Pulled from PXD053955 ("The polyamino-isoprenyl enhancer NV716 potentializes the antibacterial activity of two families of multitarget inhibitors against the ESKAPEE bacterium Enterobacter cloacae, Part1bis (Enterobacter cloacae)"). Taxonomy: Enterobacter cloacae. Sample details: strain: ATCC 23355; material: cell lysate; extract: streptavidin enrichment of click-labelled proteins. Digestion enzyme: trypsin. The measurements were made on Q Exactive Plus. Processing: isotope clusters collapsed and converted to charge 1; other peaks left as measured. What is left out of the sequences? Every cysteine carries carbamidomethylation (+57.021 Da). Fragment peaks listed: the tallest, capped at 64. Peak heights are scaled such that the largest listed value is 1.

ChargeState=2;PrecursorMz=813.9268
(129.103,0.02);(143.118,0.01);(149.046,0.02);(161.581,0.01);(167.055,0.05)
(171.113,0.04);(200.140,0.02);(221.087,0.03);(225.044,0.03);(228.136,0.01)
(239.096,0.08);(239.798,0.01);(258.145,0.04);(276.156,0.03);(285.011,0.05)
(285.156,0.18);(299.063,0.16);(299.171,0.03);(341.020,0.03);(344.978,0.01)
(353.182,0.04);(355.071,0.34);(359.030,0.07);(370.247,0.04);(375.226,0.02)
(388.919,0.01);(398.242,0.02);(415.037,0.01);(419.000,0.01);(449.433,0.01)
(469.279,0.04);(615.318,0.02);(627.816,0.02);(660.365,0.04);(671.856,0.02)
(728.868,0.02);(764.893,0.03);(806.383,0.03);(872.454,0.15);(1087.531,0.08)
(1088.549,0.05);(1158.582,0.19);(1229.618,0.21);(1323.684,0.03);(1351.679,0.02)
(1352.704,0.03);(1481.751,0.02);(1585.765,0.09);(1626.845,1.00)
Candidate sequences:
1. VANLAASQPDREVEK, probability 99%
PTMs: none
Chemical formula: C68H115N21O25
Precursor mass error: +1.1 ppm
Explained intensity: 63%
Bond coverage: 9 of 14
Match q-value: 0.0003
Order not fixed by the main ion series: V1-A2, S7-Q8, P9-D10, R11-E12, E14-K15
Peak identities: y(2) (276.156), y(3) (375.226), y(5) (660.365), y(7) (872.454), y(9) (1087.531), y(10) (1158.582), y(11) (1229.618), y(11)++ (615.318), y(12)++ (671.856), y(13)++ (728.868), b(2) (171.113), b(3) (285.156), b(4) (398.242), b(5) (469.279), b(13) (1351.679), y(1)-H2O (129.103), y(2)-H2O (258.145), a(2) (143.118), a(4) (370.247), p (1626.845), internal-ANL (299.171)